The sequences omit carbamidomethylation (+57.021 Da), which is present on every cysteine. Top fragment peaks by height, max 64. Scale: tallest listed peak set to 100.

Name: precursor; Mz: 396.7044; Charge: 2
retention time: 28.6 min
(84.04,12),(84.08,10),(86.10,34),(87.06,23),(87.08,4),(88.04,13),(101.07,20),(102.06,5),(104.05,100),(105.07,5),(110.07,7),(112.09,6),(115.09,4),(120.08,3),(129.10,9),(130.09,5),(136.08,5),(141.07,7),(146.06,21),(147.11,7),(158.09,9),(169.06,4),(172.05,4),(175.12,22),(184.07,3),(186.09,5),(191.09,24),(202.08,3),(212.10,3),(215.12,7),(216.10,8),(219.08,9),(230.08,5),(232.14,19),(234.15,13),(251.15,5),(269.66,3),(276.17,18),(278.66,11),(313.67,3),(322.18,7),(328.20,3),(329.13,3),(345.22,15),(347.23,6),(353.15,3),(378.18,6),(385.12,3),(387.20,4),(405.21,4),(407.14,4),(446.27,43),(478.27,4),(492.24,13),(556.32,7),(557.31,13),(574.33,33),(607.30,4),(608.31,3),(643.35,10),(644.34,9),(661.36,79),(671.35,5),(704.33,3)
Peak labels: 84.04 is immonium Q-NH3, 86.10 is immonium L/I, 101.07 is immonium Q, 104.05 is immonium M, 112.09 is immonium R-NH3, 158.09 is y1-NH3+, 175.12 is y1+, 191.09 is a2+, 215.12 is y2-NH3+, 216.10 is int SQ, 219.08 is b2+, 232.14 is y2+, 278.66 is y5-H2O++, 322.18 is y6-H2O++, 328.20 is y3-NH3+, 329.13 is b3-H2O+, 345.22 is y3+, 446.27 is y4+, 556.32 is y5-H2O+, 557.31 is y5-NH3+, 574.33 is y5+, 643.35 is y6-H2O+, 661.36 is y6+
Best hit: MSQTLGR 0.99
Calculated monoisotopic mass: 791.3960 Da
Matched intensity: 65%
Stretches of unproven order: none

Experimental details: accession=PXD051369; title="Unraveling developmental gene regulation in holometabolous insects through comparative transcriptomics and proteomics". This one is from Bombyx mori. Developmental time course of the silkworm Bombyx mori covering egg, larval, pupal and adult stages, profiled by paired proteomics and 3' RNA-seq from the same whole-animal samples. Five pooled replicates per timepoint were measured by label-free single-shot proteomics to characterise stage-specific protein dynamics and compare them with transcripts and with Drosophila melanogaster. Digestion was done with trypsin. Fragmentation was carried out by HCD, with Orbitrap Exploris 480 as the instrument.